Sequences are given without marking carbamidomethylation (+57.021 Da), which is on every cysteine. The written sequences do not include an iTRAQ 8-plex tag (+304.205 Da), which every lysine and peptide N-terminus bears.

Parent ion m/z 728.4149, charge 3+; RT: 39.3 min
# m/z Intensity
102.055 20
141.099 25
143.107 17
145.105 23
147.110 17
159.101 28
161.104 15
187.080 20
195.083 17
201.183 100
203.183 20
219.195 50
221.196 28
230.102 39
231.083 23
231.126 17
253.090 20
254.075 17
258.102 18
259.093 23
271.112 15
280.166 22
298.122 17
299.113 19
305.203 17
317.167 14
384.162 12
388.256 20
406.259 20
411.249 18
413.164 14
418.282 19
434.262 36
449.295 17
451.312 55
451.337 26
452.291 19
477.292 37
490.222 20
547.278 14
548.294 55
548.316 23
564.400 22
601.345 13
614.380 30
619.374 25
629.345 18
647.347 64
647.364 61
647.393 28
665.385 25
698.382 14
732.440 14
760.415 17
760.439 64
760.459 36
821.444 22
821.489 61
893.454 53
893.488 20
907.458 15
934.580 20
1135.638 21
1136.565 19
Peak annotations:
451.312,y1+
564.400,y2+
821.489,y4+
411.249,y4++
934.580,y5+
434.262,b1+
548.294,b2+
647.364,b3+
760.459,b4+
760.439,y10-NH3++
629.345,b3-H2O+
406.259,a1+
619.374,a3+
452.291,internal QILP
102.055,immonium E
Candidate: ENVIM[+15.9949]TQILPCIK
P(correct): 99%
PTMs: oxidation on M5; Chemical formula: C82[13C]14H167N23[15N]2O27S2; Share of listed intensity explained: 31%; Cleavages seen: 8 of 12; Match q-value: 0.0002; Source protein: Protein phosphatase 2 scaffold subunit A alpha (Ppp2r1a, A0ABK0M661); Position in protein: 319-331; Species: Rattus norvegicus; Residues whose order the peaks leave open: M5-I8, P10-C11

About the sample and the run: The sample under study is from Rattus norvegicus. Whole brains (3 pooled per tube) lysed in SDS buffer, reduced, alkylated, trypsin digested, iTRAQ 8-plex labelled, high-pH reversed-phase fractionated into 12 fractions, nano-LC C18 with data-dependent acquisition on a TripleTOF 5600. Recorded for this sample: strain: Sprague-Dawley; material: whole brain tissue; time: 24 h after surgery; mixed groups: cecal ligation and puncture sepsis and sham surgery. enzyme=trypsin. The peptides were measured on TripleTOF 5600.